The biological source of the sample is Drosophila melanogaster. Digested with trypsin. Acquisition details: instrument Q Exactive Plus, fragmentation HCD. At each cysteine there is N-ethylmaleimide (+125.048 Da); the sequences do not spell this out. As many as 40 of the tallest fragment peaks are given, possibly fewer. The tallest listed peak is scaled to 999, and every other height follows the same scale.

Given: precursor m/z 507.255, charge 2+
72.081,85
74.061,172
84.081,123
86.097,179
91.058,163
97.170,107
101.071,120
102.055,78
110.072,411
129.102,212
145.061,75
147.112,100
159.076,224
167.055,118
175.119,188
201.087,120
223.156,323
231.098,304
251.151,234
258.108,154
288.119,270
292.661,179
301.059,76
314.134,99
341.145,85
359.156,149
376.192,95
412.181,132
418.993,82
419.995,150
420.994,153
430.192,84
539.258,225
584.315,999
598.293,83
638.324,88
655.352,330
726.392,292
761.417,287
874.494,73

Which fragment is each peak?
ion	m/z
y1	175.119
y5	584.315
y5++	292.661
y6	655.352
y7	726.392
b2	159.076
b3	288.119
b4	359.156
b5	430.192
y6-NH3	638.324
b4-H2O	341.145
b5-H2O	412.181
a1	74.061
int EA	201.087
int GEA	258.108
immonium Q	101.071
immonium E	102.055

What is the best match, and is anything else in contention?
1. TGEAAPSQPR (99%)

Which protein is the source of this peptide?
Cytokine receptor (dome, Q9VWE0), residues 628 to 637.

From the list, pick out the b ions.
b2, b3, b4 and b5.

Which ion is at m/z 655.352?
At m/z 655.352: y6, corresponding to the last 6 residues (APSQPR), charge 1+.